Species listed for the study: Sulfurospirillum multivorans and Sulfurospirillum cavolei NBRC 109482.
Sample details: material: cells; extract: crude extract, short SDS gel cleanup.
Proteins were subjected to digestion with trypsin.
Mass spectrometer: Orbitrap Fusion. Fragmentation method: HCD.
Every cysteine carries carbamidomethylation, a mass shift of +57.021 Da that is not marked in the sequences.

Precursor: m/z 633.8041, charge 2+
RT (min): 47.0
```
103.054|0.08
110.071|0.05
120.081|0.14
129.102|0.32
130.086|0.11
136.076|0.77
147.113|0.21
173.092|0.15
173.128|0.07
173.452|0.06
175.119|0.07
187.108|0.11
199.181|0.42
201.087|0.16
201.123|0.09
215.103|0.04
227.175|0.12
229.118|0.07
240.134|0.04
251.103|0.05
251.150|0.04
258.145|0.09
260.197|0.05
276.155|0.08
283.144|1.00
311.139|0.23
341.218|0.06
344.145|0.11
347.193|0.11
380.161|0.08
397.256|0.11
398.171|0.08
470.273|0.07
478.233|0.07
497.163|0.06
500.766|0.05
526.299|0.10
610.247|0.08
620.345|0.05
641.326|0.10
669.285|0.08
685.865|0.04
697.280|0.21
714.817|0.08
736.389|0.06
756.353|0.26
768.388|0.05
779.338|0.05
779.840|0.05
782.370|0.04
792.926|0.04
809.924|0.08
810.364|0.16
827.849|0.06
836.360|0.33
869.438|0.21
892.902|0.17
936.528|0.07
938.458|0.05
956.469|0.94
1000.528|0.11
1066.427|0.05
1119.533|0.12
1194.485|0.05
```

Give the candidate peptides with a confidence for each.
FYSLDDEHIK (confident, 99%)

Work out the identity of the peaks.
147.11 is y1 +K | 260.20 is y2 +I | 397.26 is y3 +H | 526.30 is y4 +E | 641.33 is y5 +D | 756.35 is y6 +D | 869.44 is y7 +L | 956.47 is y8 +S | 1119.53 is y9 +Y | 311.14 is b2 +FY | 398.17 is b3 +S | 129.10 is y1-18 | 130.09 is y1-17 | 938.46 is y8-18 | 380.16 is b3-18 | 283.14 is a2 | 173.13 is internal-SL-28 | 201.12 is internal-SL | 229.12 is internal-LD | 251.10 is internal-YS | 251.15 is internal-HI | 344.15 is internal-LDD | 497.16 is internal-DDEH | 110.07 is imm. H | 120.08 is imm. F | 136.08 is imm. Y

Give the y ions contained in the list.
y1, y2, y3, y4, y5, y6, y7, y8 and y9.

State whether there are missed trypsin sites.
None present.